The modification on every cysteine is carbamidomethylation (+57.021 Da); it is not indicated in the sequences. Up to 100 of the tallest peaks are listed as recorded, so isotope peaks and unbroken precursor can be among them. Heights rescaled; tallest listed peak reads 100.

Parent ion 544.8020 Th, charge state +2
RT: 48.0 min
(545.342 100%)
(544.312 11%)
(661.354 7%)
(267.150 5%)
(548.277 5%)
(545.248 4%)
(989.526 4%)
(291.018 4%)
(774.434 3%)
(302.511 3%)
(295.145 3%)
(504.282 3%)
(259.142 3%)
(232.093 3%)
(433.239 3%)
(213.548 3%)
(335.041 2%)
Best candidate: VGSALLDTANK
Probability: 99%
Modifications: none
Formula: C46H81N13O17
Mass error: +1.9 ppm
Cleavages seen: 5 of 10
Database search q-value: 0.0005
From protein: Cadherin EGF LAG seven-pass G-type receptor 2 (CELSR2, Q9HCU4)
Residues: 2111-2121
Protein's organism: Homo sapiens
Measured neutral mass: 1087.589 Da
Stretches of unproven order: G2-A4, T8-K11
Matched peaks:
661.35	y6
548.28	y5
989.53	y10
774.43	y7
433.24	y4

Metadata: The sample under study is from Homo sapiens. Conditions of this sample: method: label-free LC-MS/MS, Q Exactive HF-X. Digestion was done with trypsin. Fragmentation type: HCD.